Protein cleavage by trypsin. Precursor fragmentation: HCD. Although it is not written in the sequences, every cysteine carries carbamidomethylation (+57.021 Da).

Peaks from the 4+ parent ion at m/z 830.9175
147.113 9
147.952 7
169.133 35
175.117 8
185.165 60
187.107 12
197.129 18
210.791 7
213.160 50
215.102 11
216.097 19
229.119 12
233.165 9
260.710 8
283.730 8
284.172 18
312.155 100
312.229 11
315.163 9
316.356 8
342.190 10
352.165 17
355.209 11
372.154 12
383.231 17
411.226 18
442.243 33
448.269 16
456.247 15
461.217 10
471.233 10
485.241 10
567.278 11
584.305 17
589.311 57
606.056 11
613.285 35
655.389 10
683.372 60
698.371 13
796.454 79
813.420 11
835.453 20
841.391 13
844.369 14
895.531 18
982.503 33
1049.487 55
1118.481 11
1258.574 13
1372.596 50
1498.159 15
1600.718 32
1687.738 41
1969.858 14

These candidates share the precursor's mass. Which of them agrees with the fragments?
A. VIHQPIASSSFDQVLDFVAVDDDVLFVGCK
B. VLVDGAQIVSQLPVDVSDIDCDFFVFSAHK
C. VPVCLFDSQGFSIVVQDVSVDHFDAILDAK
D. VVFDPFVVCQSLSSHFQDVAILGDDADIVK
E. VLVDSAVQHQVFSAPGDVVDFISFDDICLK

Candidate B.

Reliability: confident, 99%
Fragment matches:
312.155  internal PVD
796.454  b8
683.372  b7
185.165  a2
589.311  y5
1049.487  y18^2+
1372.596  y11
213.160  b2
1687.738  y14
613.285  internal PVDVSD
169.133  internal PV-CO
982.503  y8
442.243  y4
1600.718  y13
835.453  y7
216.097  internal SQ
895.531  b9
411.226  internal PVDV
197.129  internal PV
284.172  y2
844.369  y14^2+
229.119  internal DI
372.154  internal DGAQ
187.107  internal VS
215.102  internal VD
355.209  y3
312.229  b3
147.113  y1